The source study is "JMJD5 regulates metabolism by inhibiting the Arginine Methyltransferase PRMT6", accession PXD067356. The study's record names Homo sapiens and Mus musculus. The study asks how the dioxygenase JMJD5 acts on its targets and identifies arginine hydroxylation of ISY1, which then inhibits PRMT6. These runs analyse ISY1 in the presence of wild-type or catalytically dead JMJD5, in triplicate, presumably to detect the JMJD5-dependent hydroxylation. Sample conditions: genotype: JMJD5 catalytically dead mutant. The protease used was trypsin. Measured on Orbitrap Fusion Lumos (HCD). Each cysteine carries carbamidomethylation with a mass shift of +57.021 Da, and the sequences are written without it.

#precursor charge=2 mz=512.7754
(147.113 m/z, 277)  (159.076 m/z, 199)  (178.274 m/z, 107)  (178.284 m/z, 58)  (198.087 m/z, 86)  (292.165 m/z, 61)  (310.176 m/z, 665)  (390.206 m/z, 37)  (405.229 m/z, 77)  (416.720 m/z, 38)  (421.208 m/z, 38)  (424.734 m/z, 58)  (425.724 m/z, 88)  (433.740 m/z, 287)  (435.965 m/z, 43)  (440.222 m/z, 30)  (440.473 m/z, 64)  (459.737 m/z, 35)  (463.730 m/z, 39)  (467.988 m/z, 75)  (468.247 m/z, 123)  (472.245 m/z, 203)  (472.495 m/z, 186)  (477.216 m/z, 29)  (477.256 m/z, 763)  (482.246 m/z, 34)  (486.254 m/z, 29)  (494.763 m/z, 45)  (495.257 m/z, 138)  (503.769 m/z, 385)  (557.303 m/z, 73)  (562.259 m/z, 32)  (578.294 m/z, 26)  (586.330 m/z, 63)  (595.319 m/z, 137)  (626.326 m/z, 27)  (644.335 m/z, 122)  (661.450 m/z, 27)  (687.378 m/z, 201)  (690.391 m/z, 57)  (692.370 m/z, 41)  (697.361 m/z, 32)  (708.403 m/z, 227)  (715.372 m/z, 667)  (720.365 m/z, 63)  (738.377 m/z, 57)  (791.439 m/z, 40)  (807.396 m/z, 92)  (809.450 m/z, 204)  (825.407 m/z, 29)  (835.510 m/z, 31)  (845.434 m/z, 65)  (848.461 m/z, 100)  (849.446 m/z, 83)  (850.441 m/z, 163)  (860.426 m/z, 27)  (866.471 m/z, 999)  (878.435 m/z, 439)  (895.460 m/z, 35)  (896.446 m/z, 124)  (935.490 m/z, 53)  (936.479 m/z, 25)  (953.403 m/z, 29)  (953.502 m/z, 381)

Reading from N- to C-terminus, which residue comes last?
Lysine (K)

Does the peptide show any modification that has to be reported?
No reportable modification.

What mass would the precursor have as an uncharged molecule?
From (m/z − 1.00728) × 2 we get 1023.536 Da.

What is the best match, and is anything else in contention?
ASGTLREYK, 0.99

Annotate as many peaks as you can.
147.11  y1
159.08  b2
198.09  b3-H2O
292.17  y2-H2O
310.18  y2
405.23  y6++
421.21  y3-H2O
424.73  y7-H2O++
433.74  y7++
468.25  y8-H2O++
477.26  y8++
503.77  precursor-H2O++
578.29  y4-NH3
586.33  b6
595.32  y4
687.38  a7
690.39  y5-H2O
697.36  b7-H2O
708.40  y5
715.37  b7
791.44  y6-H2O
809.45  y6
848.46  y7-H2O
849.45  y7-NH3
850.44  a8
860.43  b8-H2O
866.47  y7
878.44  b8
935.49  y8-H2O
936.48  y8-NH3
953.50  y8